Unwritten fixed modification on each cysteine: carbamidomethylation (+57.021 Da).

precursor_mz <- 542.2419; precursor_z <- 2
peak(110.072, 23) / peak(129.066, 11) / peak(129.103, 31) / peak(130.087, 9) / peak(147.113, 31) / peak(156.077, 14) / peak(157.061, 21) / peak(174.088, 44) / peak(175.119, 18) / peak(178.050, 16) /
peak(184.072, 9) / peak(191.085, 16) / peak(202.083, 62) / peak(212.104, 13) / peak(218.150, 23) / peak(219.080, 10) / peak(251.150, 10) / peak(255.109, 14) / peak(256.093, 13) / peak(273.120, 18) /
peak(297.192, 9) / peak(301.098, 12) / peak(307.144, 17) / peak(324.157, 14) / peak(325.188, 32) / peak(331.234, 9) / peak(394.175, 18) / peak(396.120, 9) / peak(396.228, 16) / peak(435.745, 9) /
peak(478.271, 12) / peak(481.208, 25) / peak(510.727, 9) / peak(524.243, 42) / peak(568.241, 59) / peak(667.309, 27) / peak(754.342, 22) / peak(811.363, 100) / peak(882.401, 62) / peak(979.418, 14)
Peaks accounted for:
y1 +K: 147.113
y2 +C: 307.144
y3 +S: 394.175
y4 +S: 481.208
y5 +S: 568.241
y6 +V: 667.309
y7 +S: 754.342
y8 +G: 811.363
y9 +A: 882.401
b2 +NS: 202.083
b3 +A: 273.120
y1-18: 129.103
y1-17: 130.087
b2-18: 184.072
b3-18: 255.109
b3-17: 256.093
a2: 174.088
internal-AG: 129.066
Peptide: NSAGSVSSSCK (very strong)
PTMs: only the fixed ones
Chemical formula: C40H70N14O19S
Monoisotopic mass: 1082.4662 Da
Precursor mass error: +2.8 ppm
Explained intensity: 62%
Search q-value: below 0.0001
Protein match: Titin (TTN, Q8WZ42)
Protein positions: 33855-33865
Species: Homo sapiens
Precursor neutral mass: 1082.469 Da
Residues the ladder does not order: N1-S2

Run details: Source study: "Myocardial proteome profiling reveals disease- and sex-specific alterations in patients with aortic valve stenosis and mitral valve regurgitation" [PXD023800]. The biological source of the sample is Homo sapiens. Conditions of this sample: run type: pooled QC; method: Q Exactive HF-X, label-free data-dependent acquisition, unfractionated. The proteins were cleaved with trypsin. Which fragmentation method? HCD.